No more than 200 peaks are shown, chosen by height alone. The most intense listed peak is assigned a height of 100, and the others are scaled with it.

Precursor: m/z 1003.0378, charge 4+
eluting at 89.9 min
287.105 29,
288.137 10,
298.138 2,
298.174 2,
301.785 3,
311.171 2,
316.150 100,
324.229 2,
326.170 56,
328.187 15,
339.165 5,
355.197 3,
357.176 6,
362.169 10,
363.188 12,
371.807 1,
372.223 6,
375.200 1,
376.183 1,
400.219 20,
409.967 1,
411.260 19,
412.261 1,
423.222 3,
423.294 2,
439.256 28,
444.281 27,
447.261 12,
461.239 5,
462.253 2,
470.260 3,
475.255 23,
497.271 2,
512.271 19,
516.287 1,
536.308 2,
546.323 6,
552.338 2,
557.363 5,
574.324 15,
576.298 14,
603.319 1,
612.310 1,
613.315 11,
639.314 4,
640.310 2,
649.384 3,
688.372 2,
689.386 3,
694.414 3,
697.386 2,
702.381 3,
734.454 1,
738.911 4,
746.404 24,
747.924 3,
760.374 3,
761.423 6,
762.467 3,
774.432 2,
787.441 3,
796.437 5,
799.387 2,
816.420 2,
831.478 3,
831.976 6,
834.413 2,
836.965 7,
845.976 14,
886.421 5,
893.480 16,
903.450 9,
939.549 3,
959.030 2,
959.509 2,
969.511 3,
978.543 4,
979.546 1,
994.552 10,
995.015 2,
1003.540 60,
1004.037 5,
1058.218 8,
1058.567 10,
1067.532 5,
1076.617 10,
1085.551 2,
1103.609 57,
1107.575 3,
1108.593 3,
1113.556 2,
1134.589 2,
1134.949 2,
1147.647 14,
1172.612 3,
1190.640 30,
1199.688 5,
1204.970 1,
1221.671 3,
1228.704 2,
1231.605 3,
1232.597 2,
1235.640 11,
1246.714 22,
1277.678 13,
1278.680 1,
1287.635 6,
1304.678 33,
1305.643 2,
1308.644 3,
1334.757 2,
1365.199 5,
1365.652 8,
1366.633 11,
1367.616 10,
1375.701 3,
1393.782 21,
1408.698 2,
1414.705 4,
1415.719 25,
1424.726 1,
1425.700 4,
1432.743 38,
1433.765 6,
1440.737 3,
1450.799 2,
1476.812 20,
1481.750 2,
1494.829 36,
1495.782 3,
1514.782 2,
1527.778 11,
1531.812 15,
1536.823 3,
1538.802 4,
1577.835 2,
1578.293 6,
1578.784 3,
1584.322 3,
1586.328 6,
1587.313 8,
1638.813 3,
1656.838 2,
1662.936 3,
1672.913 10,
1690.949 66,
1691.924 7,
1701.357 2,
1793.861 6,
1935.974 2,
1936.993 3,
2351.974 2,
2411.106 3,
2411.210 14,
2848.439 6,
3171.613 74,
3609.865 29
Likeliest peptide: TGQLPIDIPLIVSNHPTFEPLAQSYGIEFHHLPVTK (confidence 0.90)
Formula: C187H286N46O52; Precursor error: +1.8 ppm; Intensity explained: 19%; Backbone bonds with an ion: 17 of 35; Protein's organism: Sordaria macrospora; Observed mass: 4008.122 Da; Order taken from the database: T1-L4, I6-I8, P9-I11, V12-H15, P16-E19, A22-Q23, G26-I27, P33-K36
Ion assignments: 298.17 = internal PVT, 372.22 = a4, 400.22 = b4, 423.29 = internal PLIV, 444.28 = y4, 497.27 = b5, 557.36 = y5, 576.30 = y15^3, 649.38 = internal PIDIPL, 694.41 = y6, 831.48 = y7, 978.54 = y8, 979.55 = y8 isotope, 1085.55 = b20^2, 1107.58 = y9, 1277.68 = y11, 1278.68 = y11 isotope, 1415.72 = y25-18^2, 1424.73 = y25^2, 1440.74 = y12, 1527.78 = y13, 1577.84 = y28-17^2, 1586.33 = y28^2, 1638.81 = y14-17, 1936.99 = y17, 2411.21 = y21, 2848.44 = y25, 3171.61 = y28, 3609.87 = y32
Probable second peptide in the scan: LVDFVQNSPLFGLNVTDK (2+, m/z 1003.53): 462.25 = y4, 816.42 = b7, 903.45 = b8, 1304.68 = y12

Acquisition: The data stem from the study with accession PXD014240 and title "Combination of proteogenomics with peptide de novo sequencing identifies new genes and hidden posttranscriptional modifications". The sample derives from Sordaria macrospora. The sample: strain: R19027 (wild type); genotype: wild type; genome: PRJNA391581; material: mycelium; time: 7 days; medium: BMM liquid medium; method: trypsin digestion, pH 8. enzyme=trypsin.